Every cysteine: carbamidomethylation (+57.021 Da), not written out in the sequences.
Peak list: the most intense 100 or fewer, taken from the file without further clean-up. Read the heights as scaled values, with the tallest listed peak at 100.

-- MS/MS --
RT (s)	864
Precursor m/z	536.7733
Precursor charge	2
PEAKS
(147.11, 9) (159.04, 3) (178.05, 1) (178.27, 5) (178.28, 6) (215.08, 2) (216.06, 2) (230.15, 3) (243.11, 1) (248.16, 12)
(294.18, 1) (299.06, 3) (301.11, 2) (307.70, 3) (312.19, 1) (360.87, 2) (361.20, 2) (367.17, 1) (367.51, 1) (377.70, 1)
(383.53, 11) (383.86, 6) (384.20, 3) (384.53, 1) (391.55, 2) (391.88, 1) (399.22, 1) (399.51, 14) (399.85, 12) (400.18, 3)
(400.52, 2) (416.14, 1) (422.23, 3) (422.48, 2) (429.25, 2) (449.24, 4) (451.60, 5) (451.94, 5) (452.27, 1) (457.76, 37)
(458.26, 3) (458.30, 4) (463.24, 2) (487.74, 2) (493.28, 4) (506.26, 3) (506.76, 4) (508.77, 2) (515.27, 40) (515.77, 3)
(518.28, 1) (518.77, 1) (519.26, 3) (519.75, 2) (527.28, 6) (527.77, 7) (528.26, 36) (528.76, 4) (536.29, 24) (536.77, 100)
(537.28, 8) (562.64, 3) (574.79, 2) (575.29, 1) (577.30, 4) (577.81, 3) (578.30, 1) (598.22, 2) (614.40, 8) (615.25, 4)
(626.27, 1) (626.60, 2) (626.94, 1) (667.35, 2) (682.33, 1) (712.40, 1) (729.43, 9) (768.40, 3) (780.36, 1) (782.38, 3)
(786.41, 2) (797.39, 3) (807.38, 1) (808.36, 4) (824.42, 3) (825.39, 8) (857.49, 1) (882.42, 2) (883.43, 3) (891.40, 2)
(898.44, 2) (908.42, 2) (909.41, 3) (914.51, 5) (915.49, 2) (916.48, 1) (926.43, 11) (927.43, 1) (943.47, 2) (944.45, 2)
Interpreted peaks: 147.11 -> y1; 248.16 -> y2; 458.30 -> y4; 614.40 -> y5; 307.70 -> y5(2+); 729.43 -> y6; 857.49 -> y7; 429.25 -> y7(2+); 914.51 -> y8; 457.76 -> y8(2+); 159.04 -> b1; 216.06 -> b2; 615.25 -> b5; 825.39 -> b7; 926.43 -> b8; 230.15 -> y2-18; 712.40 -> y6-17; 449.24 -> y8-17(2+); 598.22 -> b5-17; 807.38 -> b7-18; 808.36 -> b7-17; 908.42 -> b8-18; 909.41 -> b8-17; 797.39 -> a7; 898.44 -> a8; 527.77 -> precursor-18(2+); 528.26 -> precursor-17(2+); 536.77 -> precursor(2+); 294.18 -> internal PLT-18; 301.11 -> internal GQD; 312.19 -> internal PLT; 458.26 -> y8(2+) 13C; 528.76 -> precursor-17(2+) 13C; 537.28 -> precursor(2+) 13C
Interpretation: [+43.0058]-DGQDRPLTK - 0.90
Mods: carbamylation on the N-terminus; Molecular formula: C43H73N15O17; Theoretical neutral mass: 1071.5309 Da; Mass error: +1.1 ppm; Share of listed intensity explained: 55%; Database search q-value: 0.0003

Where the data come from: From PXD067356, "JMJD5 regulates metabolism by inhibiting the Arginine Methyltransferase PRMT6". Organisms in this study: Homo sapiens and Mus musculus. Experimental condition: genotype: JMJD5 wild type. The digestion used trypsin. For these measurements the instrument was Orbitrap Fusion Lumos and fragmentation was done by HCD.